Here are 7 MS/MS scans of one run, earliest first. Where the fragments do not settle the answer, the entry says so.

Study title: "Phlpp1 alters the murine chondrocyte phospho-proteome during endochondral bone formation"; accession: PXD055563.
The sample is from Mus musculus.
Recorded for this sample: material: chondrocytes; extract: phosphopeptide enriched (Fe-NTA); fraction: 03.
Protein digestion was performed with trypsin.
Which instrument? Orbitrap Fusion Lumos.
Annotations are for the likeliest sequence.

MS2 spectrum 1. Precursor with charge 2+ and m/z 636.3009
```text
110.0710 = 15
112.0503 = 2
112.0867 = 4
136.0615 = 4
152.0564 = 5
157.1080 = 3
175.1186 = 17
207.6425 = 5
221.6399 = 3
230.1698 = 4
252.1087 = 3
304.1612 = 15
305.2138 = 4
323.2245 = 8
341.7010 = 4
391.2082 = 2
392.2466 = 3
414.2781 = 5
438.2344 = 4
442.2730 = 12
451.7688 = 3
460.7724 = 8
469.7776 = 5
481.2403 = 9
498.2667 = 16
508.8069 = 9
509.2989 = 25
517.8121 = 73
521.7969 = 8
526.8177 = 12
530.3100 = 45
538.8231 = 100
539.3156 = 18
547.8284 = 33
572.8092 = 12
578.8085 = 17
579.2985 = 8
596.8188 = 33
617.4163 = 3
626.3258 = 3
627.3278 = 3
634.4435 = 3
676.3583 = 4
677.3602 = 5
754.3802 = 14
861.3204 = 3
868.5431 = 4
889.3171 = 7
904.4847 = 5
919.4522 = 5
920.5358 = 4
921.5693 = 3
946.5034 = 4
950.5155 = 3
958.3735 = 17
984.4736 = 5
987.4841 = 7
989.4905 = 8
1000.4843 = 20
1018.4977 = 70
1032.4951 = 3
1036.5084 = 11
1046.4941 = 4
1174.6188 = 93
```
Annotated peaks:
- 175.1186: y1
- 304.1612: y2
- 498.2667: y4
- 626.3258: y5
- 392.2466: b1
- 157.1080: y1-H2O
- 481.2403: y4-NH3
- 676.3583: b4-H3PO4
- 112.0867: R-NH3 immonium
- 305.2138: cleaved tag
Candidates, best first:
1) (tmtpro)-SS(ph)SQPPER (confidence 0.55)
2) (tmtpro)-SSS(ph)QPPER (confidence 0.30)
3) anything else (confidence 0.15)
The fragments leave the site open.
From protein: Kinase (Itpkb, B2RXC2)
Observed mass: 1270.587 Da

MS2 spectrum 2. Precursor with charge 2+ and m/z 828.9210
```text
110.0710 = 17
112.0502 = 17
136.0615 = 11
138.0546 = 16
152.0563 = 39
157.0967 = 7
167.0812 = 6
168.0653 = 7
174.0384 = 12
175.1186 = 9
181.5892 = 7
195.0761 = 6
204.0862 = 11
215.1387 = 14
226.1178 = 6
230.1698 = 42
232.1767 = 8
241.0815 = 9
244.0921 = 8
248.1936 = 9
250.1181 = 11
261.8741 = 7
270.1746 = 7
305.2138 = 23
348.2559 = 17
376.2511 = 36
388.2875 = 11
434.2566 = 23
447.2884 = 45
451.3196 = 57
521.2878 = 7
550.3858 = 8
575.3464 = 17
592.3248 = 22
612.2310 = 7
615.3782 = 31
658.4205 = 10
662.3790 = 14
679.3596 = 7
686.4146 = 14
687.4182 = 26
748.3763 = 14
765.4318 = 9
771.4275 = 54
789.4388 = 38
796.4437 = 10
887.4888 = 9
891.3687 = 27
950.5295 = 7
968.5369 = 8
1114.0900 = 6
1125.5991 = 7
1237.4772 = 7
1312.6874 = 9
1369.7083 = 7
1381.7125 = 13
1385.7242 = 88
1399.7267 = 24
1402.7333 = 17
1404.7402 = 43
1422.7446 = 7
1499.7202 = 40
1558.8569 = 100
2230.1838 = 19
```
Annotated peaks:
- 451.3196: y1
- 550.3858: y2
- 434.2566: b1
- 521.2878: b2
- 592.3248: b3
- 679.3596: b4
- 1125.5991: y9-H3PO4
- 748.3763: b5-H3PO4
- 305.2138: cleaved tag
Candidates, best first:
1) (tmtpro)-ESASS(ph)SSSVK(tmtpro) (confidence 0.35)
2) (tmtpro)-ESASSSS(ph)SVK(tmtpro) (confidence 0.25)
3) (tmtpro)-ESASSS(ph)SSVK(tmtpro) (confidence 0.10)
4) (tmtpro)-ESASSSSS(ph)VK(tmtpro) (confidence 0.10)
The fragments leave the site open.
From protein: DNA methyltransferase 1-associated protein 1 (Dmap1, Q9JI44)
Observed mass: 1655.827 Da

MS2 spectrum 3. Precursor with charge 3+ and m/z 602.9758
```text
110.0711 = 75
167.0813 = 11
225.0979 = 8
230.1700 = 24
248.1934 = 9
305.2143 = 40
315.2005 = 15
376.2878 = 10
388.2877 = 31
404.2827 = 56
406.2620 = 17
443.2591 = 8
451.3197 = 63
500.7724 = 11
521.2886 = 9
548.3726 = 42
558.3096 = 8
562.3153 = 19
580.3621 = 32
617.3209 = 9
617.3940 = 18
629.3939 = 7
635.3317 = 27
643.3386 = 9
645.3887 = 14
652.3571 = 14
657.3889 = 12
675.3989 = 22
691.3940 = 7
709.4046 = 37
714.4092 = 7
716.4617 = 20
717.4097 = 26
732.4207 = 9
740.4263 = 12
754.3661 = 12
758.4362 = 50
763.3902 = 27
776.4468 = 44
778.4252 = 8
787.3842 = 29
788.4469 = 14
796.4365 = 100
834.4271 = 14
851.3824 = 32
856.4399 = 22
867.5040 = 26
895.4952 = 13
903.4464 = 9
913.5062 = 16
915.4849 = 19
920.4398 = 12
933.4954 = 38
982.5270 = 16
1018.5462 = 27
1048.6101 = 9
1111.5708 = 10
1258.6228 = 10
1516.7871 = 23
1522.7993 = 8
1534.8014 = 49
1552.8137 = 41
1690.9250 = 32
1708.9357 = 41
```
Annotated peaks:
- 451.3197: y1
- 580.3621: y2
- 709.4046: y3
- 796.4365: y4
- 933.4954: y5
- 406.2620: b1
- 691.3940: y3-H2O
- 778.4252: y4-H2O
- 915.4849: y5-H2O
- 562.3153: b3-H3PO4
- 675.3989: b4-H3PO4
- 776.4468: b5-H3PO4
- 913.5062: b6-H3PO4
- 500.7724: b7-H3PO4++
- 1258.6228: b9-H3PO4
- 110.0711: H immonium
- 305.2143: cleaved tag
Candidates, best first:
1) (tmtpro)-TS(ph)SLTHSEEK(tmtpro) (confidence 0.65)
2) (tmtpro)-TSS(ph)LTHSEEK(tmtpro) (confidence 0.35)
The fragments leave the site open.
From protein: Ran-binding protein 3 (Ranbp3, Q9CT10)
Observed mass: 1805.906 Da

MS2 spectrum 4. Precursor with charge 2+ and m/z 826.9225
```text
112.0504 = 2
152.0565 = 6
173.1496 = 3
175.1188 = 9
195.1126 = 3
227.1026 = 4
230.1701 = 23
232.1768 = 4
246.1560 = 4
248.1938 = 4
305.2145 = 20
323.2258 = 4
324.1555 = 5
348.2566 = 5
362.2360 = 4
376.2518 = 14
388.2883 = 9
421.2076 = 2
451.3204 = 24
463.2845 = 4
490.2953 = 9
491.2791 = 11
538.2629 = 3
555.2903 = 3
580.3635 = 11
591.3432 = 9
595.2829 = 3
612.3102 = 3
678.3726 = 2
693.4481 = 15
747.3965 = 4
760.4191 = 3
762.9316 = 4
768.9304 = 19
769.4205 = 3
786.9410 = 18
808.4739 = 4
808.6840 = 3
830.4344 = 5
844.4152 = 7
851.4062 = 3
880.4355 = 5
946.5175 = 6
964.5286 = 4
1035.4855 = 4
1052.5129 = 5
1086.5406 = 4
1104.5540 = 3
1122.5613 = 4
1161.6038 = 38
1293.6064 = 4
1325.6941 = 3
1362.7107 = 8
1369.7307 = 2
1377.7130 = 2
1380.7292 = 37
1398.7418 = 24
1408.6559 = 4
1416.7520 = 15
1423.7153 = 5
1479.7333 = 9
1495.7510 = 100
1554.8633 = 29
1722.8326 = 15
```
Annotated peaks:
- 451.3204: y1
- 580.3635: y2
- 693.4481: y3
- 808.4739: y4
- 376.2518: b1
- 490.2953: b2
- 591.3432: b3
- 678.3726: b4
- 964.5286: y6-H3PO4
- 747.3965: b5-H3PO4
- 1104.5540: b8-H3PO4
- 348.2566: a1
- 305.2145: cleaved tag
Candidates, best first:
1) (tmtpro)-ANTSS(ph)DLEK(tmtpro) (confidence 0.95)
Modified residues: a TMTpro tag on the N-terminus, phosphorylation on S5 and a TMTpro tag on K9
Monoisotopic mass: 1651.8315 Da
Precursor error: -0.7 ppm
Bonds covered: 8 of 8
From protein: E3 SUMO-protein ligase RanBP2 (Ranbp2, Q9ERU9)
Observed mass: 1651.830 Da

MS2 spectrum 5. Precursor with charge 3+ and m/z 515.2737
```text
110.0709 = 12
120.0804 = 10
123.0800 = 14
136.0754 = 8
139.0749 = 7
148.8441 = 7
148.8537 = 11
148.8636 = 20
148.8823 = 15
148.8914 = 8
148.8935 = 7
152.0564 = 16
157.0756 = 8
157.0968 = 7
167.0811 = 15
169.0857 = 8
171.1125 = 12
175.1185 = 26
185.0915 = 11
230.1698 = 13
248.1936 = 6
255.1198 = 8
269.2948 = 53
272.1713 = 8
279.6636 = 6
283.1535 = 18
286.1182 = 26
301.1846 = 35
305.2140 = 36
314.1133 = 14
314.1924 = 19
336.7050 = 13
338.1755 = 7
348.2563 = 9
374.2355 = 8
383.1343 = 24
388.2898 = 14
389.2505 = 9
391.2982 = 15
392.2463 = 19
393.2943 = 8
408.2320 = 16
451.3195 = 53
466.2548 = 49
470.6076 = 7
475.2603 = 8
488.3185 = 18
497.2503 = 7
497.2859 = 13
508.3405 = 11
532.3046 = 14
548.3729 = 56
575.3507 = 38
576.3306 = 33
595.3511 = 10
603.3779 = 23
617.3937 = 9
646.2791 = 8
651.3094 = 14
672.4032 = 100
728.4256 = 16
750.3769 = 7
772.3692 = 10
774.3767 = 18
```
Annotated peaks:
- 175.1185: y1
- 389.2505: y3
- 488.3185: y4
- 575.3507: y5
- 672.4032: y6
- 336.7050: y6++
- 392.2463: b1
- 279.6636: y5-NH3++
- 576.3306: b3-H3PO4
- 305.2140: cleaved tag
Candidates, best first:
1) (tmtpro)-STT(ph)PTPSVITR (confidence 0.60)
2) (tmtpro)-ST(ph)TPTPSVITR (confidence 0.25)
3) (tmtpro)-STTPT(ph)PSVITR (confidence 0.15)
The fragments leave the site open.
From protein: Zinc finger protein 516 (Znf516, Q7TSH3)
Observed mass: 1542.799 Da

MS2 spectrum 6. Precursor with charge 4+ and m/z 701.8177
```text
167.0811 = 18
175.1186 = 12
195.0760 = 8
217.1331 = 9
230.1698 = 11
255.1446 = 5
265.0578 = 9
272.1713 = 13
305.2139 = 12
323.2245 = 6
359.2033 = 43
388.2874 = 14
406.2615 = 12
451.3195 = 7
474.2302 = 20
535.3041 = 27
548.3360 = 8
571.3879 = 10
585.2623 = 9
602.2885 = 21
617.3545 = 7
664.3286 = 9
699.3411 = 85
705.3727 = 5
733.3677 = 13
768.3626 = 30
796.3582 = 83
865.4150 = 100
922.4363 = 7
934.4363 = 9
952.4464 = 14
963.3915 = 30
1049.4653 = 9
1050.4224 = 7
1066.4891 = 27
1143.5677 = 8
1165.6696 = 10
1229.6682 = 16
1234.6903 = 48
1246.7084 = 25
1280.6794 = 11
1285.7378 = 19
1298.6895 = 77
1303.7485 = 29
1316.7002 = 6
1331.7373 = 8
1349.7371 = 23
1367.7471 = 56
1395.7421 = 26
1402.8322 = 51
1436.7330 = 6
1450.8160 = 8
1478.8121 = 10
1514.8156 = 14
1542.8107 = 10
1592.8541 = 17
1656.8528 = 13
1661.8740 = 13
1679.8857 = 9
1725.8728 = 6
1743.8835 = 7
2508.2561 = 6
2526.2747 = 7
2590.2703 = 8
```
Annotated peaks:
- 175.1186: y1
- 272.1713: y2
- 359.2033: y3
- 474.2302: y4
- 602.2885: y5
- 699.3411: y6
- 963.3915: y8
- 1050.4224: y9
- 406.2615: b1
- 535.3041: b2
- 1229.6682: b5
- 255.1446: y2-NH3
- 585.2623: y5-NH3
- 768.3626: y7-H3PO4
- 865.4150: y8-H3PO4
- 952.4464: y9-H3PO4
- 1066.4891: y10-H3PO4
- 664.3286: b3-H2O
- 733.3677: b4-CH4SO
- 1165.6696: b5-CH4SO
- 1298.6895: b6-H3PO4
- 1395.7421: b7-H3PO4
- 1542.8107: b8-H3PO4
- 1656.8528: b9-H3PO4
- 1743.8835: b10-H3PO4
- 265.0578: int. S(ph)P
- 548.3360: int. DK(tmtpro)
- 305.2139: cleaved tag
Candidates, best first:
1) (tmtpro)-TEM(ox)DK(tmtpro)S(ph)PFNSPS(ph)PQDSPR (confidence 0.99)
Modified residues: a TMTpro tag on the N-terminus, oxidation on M3, a TMTpro tag on K5, phosphorylation on S6 and phosphorylation on S12
Monoisotopic mass: 2803.2422 Da
Precursor error: -0.2 ppm
Bonds covered: 11 of 17
From protein: Nuclear factor 1 C-type (Nfic, P70255)
Observed mass: 2803.242 Da

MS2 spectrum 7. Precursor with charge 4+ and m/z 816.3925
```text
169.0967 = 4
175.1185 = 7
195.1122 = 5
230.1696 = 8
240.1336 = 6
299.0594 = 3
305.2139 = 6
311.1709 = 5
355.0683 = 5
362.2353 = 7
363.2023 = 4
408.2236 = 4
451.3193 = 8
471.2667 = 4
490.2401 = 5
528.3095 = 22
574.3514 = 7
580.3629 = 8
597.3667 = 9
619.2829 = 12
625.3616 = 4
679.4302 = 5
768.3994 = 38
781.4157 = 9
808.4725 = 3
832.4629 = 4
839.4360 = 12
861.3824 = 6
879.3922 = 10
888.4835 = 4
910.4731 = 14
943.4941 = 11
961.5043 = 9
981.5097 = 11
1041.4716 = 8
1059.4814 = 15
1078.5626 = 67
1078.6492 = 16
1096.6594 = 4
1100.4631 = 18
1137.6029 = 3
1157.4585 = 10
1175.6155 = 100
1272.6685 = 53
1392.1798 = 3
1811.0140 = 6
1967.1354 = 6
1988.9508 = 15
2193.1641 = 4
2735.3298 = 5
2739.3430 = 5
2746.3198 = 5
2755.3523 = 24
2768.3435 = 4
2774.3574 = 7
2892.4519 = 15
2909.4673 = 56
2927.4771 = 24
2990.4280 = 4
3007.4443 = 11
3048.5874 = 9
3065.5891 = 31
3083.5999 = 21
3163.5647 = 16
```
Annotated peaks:
- 175.1185: y1
- 490.2401: y3
- 619.2829: y4
- 1100.4631: y9-H3PO4
- 1988.9508: y14-H3PO4
- 1078.6492: b6-H3PO4
- 1967.1354: b11-H3PO4
- 2755.3523: b17-H2O
- 2990.4280: b19-H3PO4
- 305.2139: cleaved tag
Candidates, best first:
1) (tmtpro)-AGGSK(tmtpro)S(ph)PTEEK(tmtpro)PAS(ph)EDEWER (confidence 0.60)
2) (tmtpro)-AGGSK(tmtpro)SPT(ph)EEK(tmtpro)PAS(ph)EDEWER (confidence 0.20)
3) (tmtpro)-AGGS(ph)K(tmtpro)SPTEEK(tmtpro)PAS(ph)EDEWER (confidence 0.05)
The fragments leave the site open.
Observed mass: 3261.541 Da